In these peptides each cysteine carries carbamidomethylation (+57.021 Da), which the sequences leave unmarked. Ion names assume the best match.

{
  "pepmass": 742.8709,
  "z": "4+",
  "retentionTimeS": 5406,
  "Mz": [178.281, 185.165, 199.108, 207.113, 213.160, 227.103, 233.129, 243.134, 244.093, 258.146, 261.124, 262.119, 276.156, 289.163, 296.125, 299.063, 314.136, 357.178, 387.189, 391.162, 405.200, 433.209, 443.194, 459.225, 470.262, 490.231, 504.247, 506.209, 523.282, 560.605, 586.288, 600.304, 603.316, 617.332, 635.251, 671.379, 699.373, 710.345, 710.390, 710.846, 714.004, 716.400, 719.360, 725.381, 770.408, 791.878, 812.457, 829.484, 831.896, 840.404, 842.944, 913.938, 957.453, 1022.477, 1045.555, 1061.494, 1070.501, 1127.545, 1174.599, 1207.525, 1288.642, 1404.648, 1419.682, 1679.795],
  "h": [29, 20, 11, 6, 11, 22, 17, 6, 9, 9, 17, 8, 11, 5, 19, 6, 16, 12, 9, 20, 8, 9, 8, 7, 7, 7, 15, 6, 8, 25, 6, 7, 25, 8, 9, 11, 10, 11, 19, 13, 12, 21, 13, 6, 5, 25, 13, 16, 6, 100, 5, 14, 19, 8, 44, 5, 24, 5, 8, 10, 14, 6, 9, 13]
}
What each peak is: y14^2 840.404 | y9 1045.555 | y13^2 791.878 | b5 603.316 | y14^3 560.605 | y18^2 1070.501 | PE internal 227.103 | b6 716.400 | FNE internal 391.162 | a2 185.165 | PES-18 internal 296.125 | y16^2 957.453 | PY internal 261.124 | PY-28 internal 233.129 | PES internal 314.136 | b7 829.484 | FNEI internal 504.247 | y15^2 913.938 | y11 1288.642 | y6 719.360 | y12^2 M+1 710.846 | y14 1679.795 | b7-17 812.457 | NEI internal 357.178 | y18^3 714.004 | y12^2 710.345 | b2 213.160 | PT internal 199.108 | y2 276.156 | b6-17 699.373 | y2-18 258.146 | y12 1419.682 | PYMNE internal 635.251 | NE internal 244.093 | y3-18 387.189 | FN internal 262.119 | y10 1174.599 | y3 405.200 | y9^2 523.282 | NEIL internal 470.262 | VFNE internal 490.231 | b5-17 586.288 | EI internal 243.134 | y14-17^2 831.896 | PYMN internal 506.209 | y18-18^2 1061.494
Proposed sequence: LVFNEILPESFPYMNEPTKSNIEEK
Certainty: 99%
Competing matches: none in contention
Calculated mass: 2967.4576 Da
Precursor error: -1.0 ppm
Backbone bonds with an ion: 15 of 24
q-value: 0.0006

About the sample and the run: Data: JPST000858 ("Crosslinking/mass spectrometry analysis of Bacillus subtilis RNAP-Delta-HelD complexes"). Sulfo-SDA photo-crosslinking, SDS-PAGE band excision, in-gel digestion, StageTip desalting; 10% injected directly, 90% SEC-fractionated (Superdex Peptide); C18 nanoLC, Orbitrap Fusion Lumos DDA, HCD, charge 3-7+. Digest: trypsin. Instrument: Orbitrap Fusion Lumos.